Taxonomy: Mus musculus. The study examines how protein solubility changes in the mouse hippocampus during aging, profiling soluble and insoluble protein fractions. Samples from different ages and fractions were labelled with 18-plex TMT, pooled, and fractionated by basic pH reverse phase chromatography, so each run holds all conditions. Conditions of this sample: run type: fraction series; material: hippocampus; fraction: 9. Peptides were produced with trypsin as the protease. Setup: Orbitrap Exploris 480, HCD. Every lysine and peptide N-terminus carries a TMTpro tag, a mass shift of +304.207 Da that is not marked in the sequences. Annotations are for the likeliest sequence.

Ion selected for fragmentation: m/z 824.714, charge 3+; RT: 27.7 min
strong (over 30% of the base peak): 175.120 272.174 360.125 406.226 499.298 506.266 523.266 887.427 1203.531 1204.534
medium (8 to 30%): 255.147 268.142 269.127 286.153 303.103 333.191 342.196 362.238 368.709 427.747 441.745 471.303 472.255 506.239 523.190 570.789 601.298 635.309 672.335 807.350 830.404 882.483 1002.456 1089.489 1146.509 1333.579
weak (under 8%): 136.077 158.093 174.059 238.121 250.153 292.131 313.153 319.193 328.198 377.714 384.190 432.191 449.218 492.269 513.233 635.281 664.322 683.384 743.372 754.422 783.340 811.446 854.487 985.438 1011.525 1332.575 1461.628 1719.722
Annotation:
175.120 y1 +R
272.174 y2 +P
472.255 y4 +AE
601.298 y5 +E
672.335 y6 +A
743.372 y7 +A
830.404 y8 +S
887.427 y9 +G
1002.456 y10 +D
1089.489 y11 +S
1146.509 y12 +G
1203.531 y13 +G
1332.575 y14 +E
1461.628 y15 +E
362.238 b1 +G
499.298 b2 +H
250.153 b2++
683.384 b4 +PS
342.196 b4++
754.422 b5 +A
377.714 b5++
811.446 b6 +G
406.226 b6++
882.483 b7 +A
441.745 b7++
1011.525 b8 +E
506.266 b8++
570.789 b9++ +E
635.309 b10++ +E
158.093 y1-NH3
255.147 y2-NH3
384.190 y3-NH3
985.438 y10-NH3
333.191 b4-H2O++
368.709 b5-H2O++
471.303 a2
854.487 a7
313.153 int(PSAG)
513.233 int(PSAGAE)
1204.534 y13 M+1
1333.579 y14 M+1
Call: GHPSAGAEEEGGSDGSAAEAEPR (very strong, 99%)
Calculated monoisotopic mass: 2471.1121 Da
Intensity explained: 73%
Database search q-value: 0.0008
Taxon: Mus musculus